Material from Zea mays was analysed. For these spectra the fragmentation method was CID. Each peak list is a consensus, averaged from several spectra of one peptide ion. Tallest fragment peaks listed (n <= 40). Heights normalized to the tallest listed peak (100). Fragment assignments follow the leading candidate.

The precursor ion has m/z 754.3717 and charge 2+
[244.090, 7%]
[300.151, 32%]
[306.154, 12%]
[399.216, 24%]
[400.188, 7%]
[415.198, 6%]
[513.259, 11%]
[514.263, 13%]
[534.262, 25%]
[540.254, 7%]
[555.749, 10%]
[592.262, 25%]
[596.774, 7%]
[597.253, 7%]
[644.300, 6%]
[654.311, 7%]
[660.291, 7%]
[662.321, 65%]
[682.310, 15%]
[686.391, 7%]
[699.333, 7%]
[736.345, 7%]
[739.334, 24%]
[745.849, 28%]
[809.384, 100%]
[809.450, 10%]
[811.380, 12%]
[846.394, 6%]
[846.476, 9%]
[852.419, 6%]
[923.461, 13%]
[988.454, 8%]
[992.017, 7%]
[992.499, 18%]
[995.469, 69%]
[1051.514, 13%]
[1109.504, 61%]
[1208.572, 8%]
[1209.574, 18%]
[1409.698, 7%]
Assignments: 306.154 y2, 534.262 y4, 662.321 y5, 809.384 y6, 995.469 y7, 1109.504 y8, 1208.572 y9, 300.151 b3, 399.216 b4, 513.259 b5, 699.333 b6, 846.394 b7, 644.300 y5-H2O, 682.310 b6-NH3, 745.849 parent-NH3++, 400.188 internal-VNW
Sequences that fit:
1. VAEVNWFQEVMR - 99%
Modifications: none; Chemical formula: C68H102N18O19S; Monoisotopic mass: 1506.7289 Da; Explained intensity: 65%; Backbone bonds with an ion: 7 of 11